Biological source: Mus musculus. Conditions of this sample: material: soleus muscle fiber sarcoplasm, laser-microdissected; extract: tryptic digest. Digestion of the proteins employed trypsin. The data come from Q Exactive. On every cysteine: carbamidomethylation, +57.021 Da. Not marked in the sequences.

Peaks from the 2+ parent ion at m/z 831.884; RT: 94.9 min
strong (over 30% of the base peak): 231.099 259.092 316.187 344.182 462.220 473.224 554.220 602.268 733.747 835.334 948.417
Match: [+27.9949]-TTLEELLEEDGEEK (high)
Elemental formula: C69H111N15O32; Theoretical neutral mass: 1661.7520 Da; Bonds covered: 7 of 13; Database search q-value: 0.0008; Taxon: Mus musculus; Neutral mass: 1661.753 Da
Fragment annotation:
231.099: b2
259.092: internal EE
316.187: a3
344.182: b3
462.220: y4
473.224: b4
602.268: b5
835.334: y7
948.417: y8